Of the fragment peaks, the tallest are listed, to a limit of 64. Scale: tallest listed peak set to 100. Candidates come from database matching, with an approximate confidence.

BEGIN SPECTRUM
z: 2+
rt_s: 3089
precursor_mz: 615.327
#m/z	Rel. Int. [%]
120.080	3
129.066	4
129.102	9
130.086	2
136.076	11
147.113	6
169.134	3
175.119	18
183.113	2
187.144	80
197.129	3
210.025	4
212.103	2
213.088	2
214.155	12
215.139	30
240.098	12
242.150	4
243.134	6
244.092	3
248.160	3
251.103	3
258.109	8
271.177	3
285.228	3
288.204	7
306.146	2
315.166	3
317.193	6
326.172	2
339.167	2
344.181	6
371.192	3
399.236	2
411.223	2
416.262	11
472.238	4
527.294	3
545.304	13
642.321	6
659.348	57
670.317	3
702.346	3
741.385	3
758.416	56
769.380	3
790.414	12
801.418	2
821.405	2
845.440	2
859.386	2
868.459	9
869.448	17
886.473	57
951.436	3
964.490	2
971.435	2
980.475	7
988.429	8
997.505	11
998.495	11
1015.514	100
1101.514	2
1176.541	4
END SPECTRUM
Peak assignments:
175.119  y1
187.144  a2
197.129  b2-H2O
214.155  int QL-CO
215.139  b2
240.098  int EQ-H2O
242.150  int QL
243.134  int LE
244.092  int NE
258.109  int EQ
271.177  y2-NH3
288.204  y2
326.172  b3-H2O
344.181  b3
371.192  int LEQ
399.236  y3-NH3
416.262  y3
472.238  b4
527.294  y4-H2O
545.304  y4
642.321  y5-NH3
659.348  y5
741.385  y6-NH3
758.416  y6
868.459  y7-H2O
869.448  y7-NH3
886.473  y7
997.505  y8-H2O
998.495  y8-NH3
1015.514  y8
Sequence: TLEQVNEQLR
Confidence: 99%
Mods: none
Molecular formula: C51H88N16O19
Theoretical neutral mass: 1228.6412 Da
Share of listed intensity explained: 81%
Cleavages seen: 8 of 9
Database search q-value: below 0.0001
Precursor neutral mass: 1228.639 Da

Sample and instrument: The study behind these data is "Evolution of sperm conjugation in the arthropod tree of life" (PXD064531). Sample details: organism: Cuerna striata; material: spermatostyles (pooled from several males); extract: SDS-PAGE gel slice, in-gel tryptic digest; fraction: gel slice 3. Protease: trypsin. Recorded on Orbitrap Fusion Lumos.